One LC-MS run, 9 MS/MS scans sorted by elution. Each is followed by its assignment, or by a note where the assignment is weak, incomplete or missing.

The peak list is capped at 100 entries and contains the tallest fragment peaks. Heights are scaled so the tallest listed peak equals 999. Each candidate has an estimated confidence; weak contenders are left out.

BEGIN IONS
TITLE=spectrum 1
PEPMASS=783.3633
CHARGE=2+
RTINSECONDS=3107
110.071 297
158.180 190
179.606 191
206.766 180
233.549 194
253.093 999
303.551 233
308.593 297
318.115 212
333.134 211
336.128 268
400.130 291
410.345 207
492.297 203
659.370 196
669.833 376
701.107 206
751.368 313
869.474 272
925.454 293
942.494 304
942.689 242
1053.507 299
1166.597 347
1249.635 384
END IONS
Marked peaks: y8 925.454, y9 1053.507, y10 1166.597, b2 253.093, b3 400.130, y11-CH4SO 1249.635, b3-CH4SO 336.128, parent-CH4SO(2+) 751.368, imm H 110.071
Best candidate: DHM(+15.99)IQSLQSMGFR
Est. probability: 90%
Bond coverage: 4 of 12; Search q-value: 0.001; Order not fixed by the main ion series: D1-H2, S6-R13

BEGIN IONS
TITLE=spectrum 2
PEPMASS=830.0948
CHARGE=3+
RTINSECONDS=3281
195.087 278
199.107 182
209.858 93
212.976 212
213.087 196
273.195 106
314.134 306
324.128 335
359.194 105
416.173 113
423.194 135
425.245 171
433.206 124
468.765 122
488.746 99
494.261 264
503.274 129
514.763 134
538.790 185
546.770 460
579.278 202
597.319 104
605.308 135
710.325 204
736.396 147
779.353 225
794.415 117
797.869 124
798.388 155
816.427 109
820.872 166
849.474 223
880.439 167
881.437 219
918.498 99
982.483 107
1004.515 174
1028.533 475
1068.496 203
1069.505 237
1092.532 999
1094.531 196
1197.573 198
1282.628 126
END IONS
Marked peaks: y5 579.278, y8 881.437, y10 1092.532, y10(2+) 546.770, b2 195.087, b3 324.128, b4 423.194, b7 736.396, b8 849.474, b8(2+) 425.245, b9(2+) 468.765, y10-CH4SO 1028.533, b6-H2O 605.308, b9-H2O 918.498, b10-H2O(2+) 503.274, b11-H2O(2+) 538.790, internal-ISSA 359.194
Best candidate: GHEVTVLISSASTIPNSSKPSTM(+15.99)K isolated at M+1
Est. probability: 90%
Bond coverage: 9 of 23; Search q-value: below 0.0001; Order not fixed by the main ion series: G1-H2, T5-L7, S10-I14, P15-N16, S17-K19, P20-K24

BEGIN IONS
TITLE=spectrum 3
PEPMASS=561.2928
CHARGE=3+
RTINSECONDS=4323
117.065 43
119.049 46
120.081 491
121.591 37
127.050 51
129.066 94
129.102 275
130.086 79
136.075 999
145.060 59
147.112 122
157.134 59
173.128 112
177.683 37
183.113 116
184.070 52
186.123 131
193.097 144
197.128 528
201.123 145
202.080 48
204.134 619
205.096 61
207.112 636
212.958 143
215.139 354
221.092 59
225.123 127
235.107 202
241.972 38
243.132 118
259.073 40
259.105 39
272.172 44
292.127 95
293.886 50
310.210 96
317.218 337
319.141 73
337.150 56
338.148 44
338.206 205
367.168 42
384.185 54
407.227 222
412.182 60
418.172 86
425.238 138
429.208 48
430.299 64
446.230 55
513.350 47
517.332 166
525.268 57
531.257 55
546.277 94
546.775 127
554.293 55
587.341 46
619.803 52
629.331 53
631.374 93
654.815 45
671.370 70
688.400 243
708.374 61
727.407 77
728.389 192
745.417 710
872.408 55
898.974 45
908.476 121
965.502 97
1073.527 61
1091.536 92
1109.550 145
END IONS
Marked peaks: y1 147.112, y2 204.134, b2 235.107, b10(2+) 546.277, y1-H2O 129.102, y1-NH3 130.086, y2-H2O 186.123, a2 207.112, imm F 120.081, b10(2+) 13C 546.775
Best candidate: SFNIKLGAEMESLGGK isolated at M+1
Est. probability: 55%

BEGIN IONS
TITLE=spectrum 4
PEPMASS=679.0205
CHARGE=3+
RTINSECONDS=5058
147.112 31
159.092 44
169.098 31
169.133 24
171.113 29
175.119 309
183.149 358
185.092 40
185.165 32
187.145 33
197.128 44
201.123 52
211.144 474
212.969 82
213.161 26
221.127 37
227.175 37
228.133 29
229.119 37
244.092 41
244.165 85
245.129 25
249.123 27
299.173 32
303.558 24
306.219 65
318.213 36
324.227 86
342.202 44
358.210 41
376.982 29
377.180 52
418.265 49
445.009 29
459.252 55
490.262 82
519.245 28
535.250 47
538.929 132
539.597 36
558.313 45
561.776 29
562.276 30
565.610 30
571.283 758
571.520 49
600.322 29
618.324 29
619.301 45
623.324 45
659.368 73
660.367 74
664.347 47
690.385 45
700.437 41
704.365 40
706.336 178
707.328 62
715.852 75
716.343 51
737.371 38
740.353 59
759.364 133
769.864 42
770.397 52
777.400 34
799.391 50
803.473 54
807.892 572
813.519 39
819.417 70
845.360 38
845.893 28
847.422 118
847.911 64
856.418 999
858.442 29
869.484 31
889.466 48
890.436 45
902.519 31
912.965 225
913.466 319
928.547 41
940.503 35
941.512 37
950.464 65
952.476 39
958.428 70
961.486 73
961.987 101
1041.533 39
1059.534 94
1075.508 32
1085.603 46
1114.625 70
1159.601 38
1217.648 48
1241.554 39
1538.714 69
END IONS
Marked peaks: none made
Best candidate: no reliable match

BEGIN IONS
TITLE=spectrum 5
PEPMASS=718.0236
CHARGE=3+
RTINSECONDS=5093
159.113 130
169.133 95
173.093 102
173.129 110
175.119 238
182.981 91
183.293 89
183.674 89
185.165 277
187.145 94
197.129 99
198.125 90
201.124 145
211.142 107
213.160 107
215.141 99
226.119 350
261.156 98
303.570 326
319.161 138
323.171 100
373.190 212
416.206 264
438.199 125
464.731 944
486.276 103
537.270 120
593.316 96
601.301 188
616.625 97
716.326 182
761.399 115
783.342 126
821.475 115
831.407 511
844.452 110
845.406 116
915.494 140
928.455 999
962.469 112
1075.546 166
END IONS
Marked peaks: y2 261.156, y7 831.407, y7(2+) 416.206, y8 928.455, y8(2+) 464.731, b2 213.160, b9 1075.546, a2 185.165, internal-PQ-CO 198.125, internal-LP 211.142, internal-PQ 226.119, internal-PPQ 323.171, internal-PQF 373.190, internal-PPQD 438.199, internal-PPQDV 537.270, internal-PQFLD 601.301, internal-PQFLDD 716.326
Best candidate: VLPQFLDDFFPPQDVMNK isolated at M+2
Est. probability: 80%

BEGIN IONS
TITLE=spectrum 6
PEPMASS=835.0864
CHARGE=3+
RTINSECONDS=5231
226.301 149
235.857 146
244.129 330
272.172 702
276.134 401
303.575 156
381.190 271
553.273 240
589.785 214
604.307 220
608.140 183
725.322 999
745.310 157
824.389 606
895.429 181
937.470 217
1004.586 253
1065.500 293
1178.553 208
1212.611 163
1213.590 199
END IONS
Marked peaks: y2 244.129, y3 381.190, y5 553.273, y7 725.322, y8 824.389, y9 937.470, y11 1212.611, b6 604.307, b11 1065.500, b12 1178.553, internal-FQ 276.134
Best candidate: QSGAFLSTSEGLIFQLVGDATHPQ
Est. probability: 90%
Bond coverage: 10 of 23; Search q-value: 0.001; Organism: Bos taurus; Order not fixed by the main ion series: Q1-L6, S7-G11, F14-Q15, G18-D19, A20-T21, P23-Q24

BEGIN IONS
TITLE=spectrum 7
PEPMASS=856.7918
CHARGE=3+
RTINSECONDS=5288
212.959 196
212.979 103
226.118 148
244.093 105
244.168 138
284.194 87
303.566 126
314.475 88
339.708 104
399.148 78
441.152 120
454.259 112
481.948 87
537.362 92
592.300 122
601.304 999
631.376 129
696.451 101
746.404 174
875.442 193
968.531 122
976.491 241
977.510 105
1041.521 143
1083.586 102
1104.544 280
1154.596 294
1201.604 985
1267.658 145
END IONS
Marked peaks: y5 631.376, y6 746.404, y7 875.442, y8 976.491, y10 1104.544, y11 1201.604, y11(2+) 601.304, b3 284.194, b6 696.451, b9 1083.586, b10 1154.596, y11-H2O(2+) 592.300, internal-PGA 226.118
Best candidate: GLLWLLEEEALVPGATEDTLLER isolated at M+1
Est. probability: 90%
Bond coverage: 10 of 22; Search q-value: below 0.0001; Organism: Bos taurus; Order not fixed by the main ion series: G1-L3, W4-L6, L11-V12, G14-A15, T19-R23

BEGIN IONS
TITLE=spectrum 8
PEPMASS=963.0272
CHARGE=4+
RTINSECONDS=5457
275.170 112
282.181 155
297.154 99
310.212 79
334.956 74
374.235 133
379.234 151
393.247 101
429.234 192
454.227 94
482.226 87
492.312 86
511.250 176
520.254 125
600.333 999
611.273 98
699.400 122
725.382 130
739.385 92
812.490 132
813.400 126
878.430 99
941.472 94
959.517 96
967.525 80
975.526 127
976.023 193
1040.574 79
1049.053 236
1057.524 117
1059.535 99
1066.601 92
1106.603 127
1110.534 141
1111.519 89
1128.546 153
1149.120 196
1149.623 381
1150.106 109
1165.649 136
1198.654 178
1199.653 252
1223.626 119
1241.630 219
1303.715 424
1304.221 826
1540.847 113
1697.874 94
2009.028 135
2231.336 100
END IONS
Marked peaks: y3 275.170, y4 374.235, y6 600.333, y7 699.400, y8 812.490, y15 1540.847, y18(2+) 975.526, y19(2+) 1049.053, y21(2+) 1149.120, y22(2+) 1198.654, y24(2+) 1303.715, b4 429.234, b7 725.382, b12 1128.546, b13 1241.630, b3-H2O 282.181, b12-H2O 1110.534, b12-NH3 1111.519, b13-H2O 1223.626, internal-PQA 297.154, internal-PLV 310.212, internal-VEPQ 454.227, y18(2+) 13C 976.023, y21(2+) 13C 1149.623, y24(2+) 13C 1304.221
Best candidate: VTVEPQASGTSALPLVSLFFYVVTDGKEVLVPEVGAK isolated at M+2
Est. probability: 90%
Bond coverage: 14 of 36; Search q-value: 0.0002; Organism: Bos taurus; Order not fixed by the main ion series: V1-E4, P5-A7, S8-A12, P14-L15, S17-L18, F20-V22, V23-V29, P32-E33, G35-K37

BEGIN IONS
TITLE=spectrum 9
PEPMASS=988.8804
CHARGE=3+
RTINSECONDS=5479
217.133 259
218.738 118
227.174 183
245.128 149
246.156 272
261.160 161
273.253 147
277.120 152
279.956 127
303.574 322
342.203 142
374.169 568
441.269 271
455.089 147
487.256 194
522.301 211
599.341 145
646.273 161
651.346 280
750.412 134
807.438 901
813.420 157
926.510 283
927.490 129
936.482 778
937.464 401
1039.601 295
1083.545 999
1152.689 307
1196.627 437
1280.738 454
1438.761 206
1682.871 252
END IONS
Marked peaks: y2 246.156, y4 522.301, y5 651.346, y6 750.412, y7 807.438, y8 936.482, y9 1083.545, y10 1196.627, y12 1438.761, y14 1682.871, b2 227.174, b3 342.203, b4 441.269, b8 926.510, b9 1039.601, b10 1152.689, b11 1280.738, internal-PF-CO 217.133, internal-PF 245.128, internal-LF 261.160, internal-FE 277.120, internal-PFE 374.169, internal-PFEI 487.256
Best candidate: IIDVIDKELIQPFEILFEGVEYIAR isolated at M+2
Est. probability: 99%
Bond coverage: 16 of 24; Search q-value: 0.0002; Organism: Bos taurus; Order not fixed by the main ion series: I5-E8, P12-F13, E14-I15, Y22-I23, A24-R25

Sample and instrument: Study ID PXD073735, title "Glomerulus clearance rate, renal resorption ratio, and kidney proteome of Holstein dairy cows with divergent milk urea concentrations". The sample analysed here came from Bos taurus. Sample details: strain: German Holstein; material: kidney cortex and medulla; medium: total mixed ration, 15% crude protein. Proteolytic enzyme: trypsin. Instrument for these spectra: Q Exactive HF.